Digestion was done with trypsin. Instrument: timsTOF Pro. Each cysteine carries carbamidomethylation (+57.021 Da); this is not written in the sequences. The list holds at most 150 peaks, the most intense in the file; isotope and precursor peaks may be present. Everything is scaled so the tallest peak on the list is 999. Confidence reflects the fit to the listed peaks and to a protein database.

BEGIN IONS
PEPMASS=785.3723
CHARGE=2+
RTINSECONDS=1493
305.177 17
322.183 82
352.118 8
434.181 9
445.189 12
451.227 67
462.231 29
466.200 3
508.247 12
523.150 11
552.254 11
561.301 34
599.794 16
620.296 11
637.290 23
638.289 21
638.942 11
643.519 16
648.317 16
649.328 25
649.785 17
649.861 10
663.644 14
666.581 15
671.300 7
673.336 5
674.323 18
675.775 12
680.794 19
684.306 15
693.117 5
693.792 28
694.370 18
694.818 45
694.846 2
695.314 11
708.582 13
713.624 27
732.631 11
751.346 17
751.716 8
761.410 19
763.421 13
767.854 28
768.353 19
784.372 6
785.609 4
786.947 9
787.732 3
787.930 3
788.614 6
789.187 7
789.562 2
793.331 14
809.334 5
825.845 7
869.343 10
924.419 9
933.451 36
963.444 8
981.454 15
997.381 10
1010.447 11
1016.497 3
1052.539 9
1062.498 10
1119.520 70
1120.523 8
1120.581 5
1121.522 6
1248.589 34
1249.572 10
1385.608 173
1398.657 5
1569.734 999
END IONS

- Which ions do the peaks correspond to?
  - y4, 462.23
- y5 +V, 561.30
- y6 +S, 648.32
- y7 +L, 761.41
- y9 +GD, 933.45
- y10 +E, 1062.50
- y11 +G, 1119.52
- y12 +E, 1248.59
- y13 +H, 1385.61
- b3 +ALH, 322.18
- b4 +E, 451.23
- b5 +G, 508.25
- b6 +E, 637.29
- b8 +GD, 809.33
- y13-18^2, 684.31
- precursor, 1569.73
- y11 iso1, 1120.52
- y11 iso2, 1121.52

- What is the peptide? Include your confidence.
  1. ALHEGEGDLSVSAER (99%)

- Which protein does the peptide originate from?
  Cysteine--tRNA ligase, cytoplasmic (CARS1, A0AAF6DLF4), residues 391 to 405.

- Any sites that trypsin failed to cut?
  Zero.

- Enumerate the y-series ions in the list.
  y4, y5, y6, y7, y9, y10, y11, y12 and y13.